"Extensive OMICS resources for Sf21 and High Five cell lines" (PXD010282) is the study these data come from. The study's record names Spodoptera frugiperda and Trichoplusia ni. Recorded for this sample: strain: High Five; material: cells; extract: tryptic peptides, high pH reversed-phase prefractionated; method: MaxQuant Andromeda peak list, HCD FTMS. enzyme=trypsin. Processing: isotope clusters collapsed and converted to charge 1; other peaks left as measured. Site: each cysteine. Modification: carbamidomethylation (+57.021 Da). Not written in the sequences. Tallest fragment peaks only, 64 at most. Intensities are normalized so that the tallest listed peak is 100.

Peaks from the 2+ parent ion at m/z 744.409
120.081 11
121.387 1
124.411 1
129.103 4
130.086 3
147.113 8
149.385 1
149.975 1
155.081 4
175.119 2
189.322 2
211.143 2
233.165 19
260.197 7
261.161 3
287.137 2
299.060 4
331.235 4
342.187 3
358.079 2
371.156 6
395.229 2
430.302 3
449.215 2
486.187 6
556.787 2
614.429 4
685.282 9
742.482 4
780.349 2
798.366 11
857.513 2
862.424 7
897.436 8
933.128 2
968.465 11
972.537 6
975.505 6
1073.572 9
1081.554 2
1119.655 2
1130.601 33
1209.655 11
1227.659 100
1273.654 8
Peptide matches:
#1 FIPGTDDQAIVALK - almost certain, 99%
Mods: none
Formula: C68H110N16O21
Matched intensity: 71%
Cleavages seen: 11 of 13
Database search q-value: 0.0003
Protein: Apyrase (LOC113494755, A0A7E5VKZ9)
Taxon: Trichoplusia ni
Matched peaks:
y_1 +K	147.113
y_2 +L	260.197
y_3 +A	331.235
y_4 +V	430.302
y_6 +AI	614.429
y_7 +Q	742.482
y_8 +D	857.513
y_9 +D	972.537
y_10 +T	1073.572
y_11 +G	1130.601
y_12 +P	1227.659
b_2 +FI	261.161
y_1-18	129.103
y_1-17	130.086
y_12-18	1209.655
a_2	233.165
internal-PG	155.081
internal-IP	211.143
internal-PGTD	371.156
F immonium	120.081